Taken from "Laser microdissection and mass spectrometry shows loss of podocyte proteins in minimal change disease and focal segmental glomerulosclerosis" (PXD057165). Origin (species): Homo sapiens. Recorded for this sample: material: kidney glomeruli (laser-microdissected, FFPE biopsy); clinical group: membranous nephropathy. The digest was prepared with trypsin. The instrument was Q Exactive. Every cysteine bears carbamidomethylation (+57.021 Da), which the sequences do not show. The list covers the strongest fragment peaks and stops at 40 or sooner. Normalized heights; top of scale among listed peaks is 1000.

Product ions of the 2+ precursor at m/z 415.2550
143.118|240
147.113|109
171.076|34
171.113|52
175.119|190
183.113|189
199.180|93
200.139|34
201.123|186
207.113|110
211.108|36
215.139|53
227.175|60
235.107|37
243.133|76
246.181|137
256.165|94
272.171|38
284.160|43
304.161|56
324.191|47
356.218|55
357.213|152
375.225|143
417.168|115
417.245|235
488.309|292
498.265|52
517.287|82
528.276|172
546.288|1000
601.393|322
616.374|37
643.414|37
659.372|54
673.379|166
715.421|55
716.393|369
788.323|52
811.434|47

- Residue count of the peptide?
  It contains 7 residues.

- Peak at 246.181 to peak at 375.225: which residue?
  The distance between the peaks is 129.044, which fits the residue mass of glutamate (E), 129.043.

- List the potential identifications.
  EVLLEVK
Reliability: very strong, 99%
Runners-up: none found

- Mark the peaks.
  y1 = 147.113; y2 = 246.181; y3 = 375.225; y4 = 488.309; y5 = 601.393; y3-H2O = 357.213; b2-H2O = 211.108; b3-H2O = 324.191; a2 = 201.123; internal LLE = 356.218

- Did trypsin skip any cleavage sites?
  Missed cleavages: none.

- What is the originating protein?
  Beta-2-syntrophin (SNTB2, Q13425), residues 189 to 195 (other genes whose proteins hold it: 1).